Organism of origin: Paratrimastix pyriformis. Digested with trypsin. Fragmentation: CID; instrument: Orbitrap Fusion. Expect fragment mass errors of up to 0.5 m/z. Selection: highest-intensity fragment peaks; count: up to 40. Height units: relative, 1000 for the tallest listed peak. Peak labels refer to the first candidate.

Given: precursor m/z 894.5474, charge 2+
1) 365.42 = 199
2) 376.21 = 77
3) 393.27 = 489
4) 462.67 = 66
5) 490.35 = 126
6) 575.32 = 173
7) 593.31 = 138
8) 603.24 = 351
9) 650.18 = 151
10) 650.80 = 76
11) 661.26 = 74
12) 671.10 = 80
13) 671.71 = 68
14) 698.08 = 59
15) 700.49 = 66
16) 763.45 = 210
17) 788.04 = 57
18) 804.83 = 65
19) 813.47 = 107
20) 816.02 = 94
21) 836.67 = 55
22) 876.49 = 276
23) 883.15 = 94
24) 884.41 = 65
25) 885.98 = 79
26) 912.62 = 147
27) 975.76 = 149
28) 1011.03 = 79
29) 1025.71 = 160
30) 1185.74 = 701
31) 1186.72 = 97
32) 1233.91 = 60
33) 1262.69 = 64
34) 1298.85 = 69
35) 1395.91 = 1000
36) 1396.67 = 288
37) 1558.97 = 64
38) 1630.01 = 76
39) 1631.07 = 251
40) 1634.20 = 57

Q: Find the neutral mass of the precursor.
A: 1787.080 Da, i.e. (m/z − 1.00728) × 2.

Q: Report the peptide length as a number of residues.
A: Peptide length = 11 residues.

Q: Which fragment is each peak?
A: 1395.91: y10+; 1185.74: y8+; 393.27: b1+; 603.24: b3+; 876.49: y5+; 763.45: y4+; 575.32: a3+; 1025.71: b7+; 650.18: y9++ or y3+; 975.76: y6+; 912.62: b6+; 593.31: y8++; 490.35: y2+ or b2+; 813.47: b5+; 1186.72: y8+ M+1; 376.21: y1+; 700.49: b4+

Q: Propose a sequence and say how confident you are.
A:
1. (+229.16)-YPIPLVIIC(+57.02)NK(+229.16), 99%

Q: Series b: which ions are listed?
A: b1, b3, b4, b5, b6 and b7.

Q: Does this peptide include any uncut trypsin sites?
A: Missed cleavages: none.